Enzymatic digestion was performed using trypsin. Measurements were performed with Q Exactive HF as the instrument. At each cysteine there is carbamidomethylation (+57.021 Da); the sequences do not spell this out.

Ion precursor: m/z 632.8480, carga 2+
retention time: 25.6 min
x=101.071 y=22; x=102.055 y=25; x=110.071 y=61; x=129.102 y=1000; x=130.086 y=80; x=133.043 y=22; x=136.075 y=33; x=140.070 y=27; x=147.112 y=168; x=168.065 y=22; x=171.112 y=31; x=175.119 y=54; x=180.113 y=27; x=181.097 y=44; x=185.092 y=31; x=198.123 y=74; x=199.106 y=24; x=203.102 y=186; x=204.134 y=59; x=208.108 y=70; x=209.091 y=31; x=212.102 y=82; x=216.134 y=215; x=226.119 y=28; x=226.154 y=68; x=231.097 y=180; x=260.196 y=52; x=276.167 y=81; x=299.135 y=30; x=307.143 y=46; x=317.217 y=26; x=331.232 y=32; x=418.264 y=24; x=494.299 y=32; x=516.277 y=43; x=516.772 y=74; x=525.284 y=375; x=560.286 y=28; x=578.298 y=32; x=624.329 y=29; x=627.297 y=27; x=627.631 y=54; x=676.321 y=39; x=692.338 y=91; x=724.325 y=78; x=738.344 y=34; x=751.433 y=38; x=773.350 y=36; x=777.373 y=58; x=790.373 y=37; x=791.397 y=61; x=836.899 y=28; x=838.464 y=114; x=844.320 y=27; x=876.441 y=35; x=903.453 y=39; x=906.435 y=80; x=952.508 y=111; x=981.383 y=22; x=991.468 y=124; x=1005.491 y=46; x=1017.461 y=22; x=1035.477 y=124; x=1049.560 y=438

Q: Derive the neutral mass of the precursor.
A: Mass (neutral) 1263.681 Da, computed as (m/z − 1.00728) × 2.

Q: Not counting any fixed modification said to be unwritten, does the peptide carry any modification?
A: No, there is none to report.

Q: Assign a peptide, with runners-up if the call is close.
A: SKPNSGSLYAIK
Match confidence: 99%
Not ruled out: n/a

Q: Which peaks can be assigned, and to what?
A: 147.112 = y1 +K; 260.196 = y2 +I; 331.232 = y3 +A; 494.299 = y4 +Y; 751.433 = y7 +GSL; 838.464 = y8 +S; 952.508 = y9 +N; 1049.560 = y10 +P; 525.284 = y10^2; 216.134 = b2 +SK; 1005.491 = b10; 129.102 = y1-18; 130.086 = y1-17; 516.277 = y10-18^2; 516.772 = y10-17^2; 198.123 = b2-18; 199.106 = b2-17; 624.329 = parent-17^2; 299.135 = PNS internal; 136.075 = imm Y
Looks chimeric with: TEEDVNCTLGK/2 at m/z 633.29, with 204.134 = y2; 231.097 = b2; 317.217 = y3; 418.264 = y4; 578.298 = y5; 692.338 = y6; 906.435 = y8; 1035.477 = y9